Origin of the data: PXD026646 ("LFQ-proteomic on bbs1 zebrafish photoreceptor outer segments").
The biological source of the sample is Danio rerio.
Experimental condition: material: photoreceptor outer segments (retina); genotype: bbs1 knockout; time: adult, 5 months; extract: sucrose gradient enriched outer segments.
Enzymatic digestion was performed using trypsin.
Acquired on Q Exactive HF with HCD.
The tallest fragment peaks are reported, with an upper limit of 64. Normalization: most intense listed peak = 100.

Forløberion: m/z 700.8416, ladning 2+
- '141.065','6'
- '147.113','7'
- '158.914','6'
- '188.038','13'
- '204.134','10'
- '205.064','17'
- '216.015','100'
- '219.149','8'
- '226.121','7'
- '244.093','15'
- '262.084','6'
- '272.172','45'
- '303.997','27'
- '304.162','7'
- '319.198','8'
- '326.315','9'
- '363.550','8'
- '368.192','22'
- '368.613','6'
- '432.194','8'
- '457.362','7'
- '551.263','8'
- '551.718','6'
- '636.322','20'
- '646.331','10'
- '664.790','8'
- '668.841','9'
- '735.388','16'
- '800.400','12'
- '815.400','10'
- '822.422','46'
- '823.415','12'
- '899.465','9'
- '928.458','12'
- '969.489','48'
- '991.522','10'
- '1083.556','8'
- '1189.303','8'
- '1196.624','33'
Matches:
#1 GM[+15.9949]GGLFSVSETTAK	very high
PTMs: oxidation on M2 | Formula: C59H97N15O22S | Monoisotopic mass: 1399.6653 Da | Mass error: +2.4 ppm | Intensity explained: 39% | Bonds covered: 8 of 13 | From protein: AFG3-like AAA ATPase 2 (afg3l2, A9JRG9) | Protein positions: 279-292 | Observed mass: 1399.669 Da
Peak annotations: b2-CH4SO+ = 141.065, y1+ = 147.113, b2+ = 205.064, b3+ = 262.084, y3+ = 319.198, y7++ = 368.192, b5+ = 432.194, y6+ = 636.322, prec-CH4SO++ = 668.841, y7+ = 735.388, y8+ = 822.422, y9+ = 969.489, y12+ = 1196.624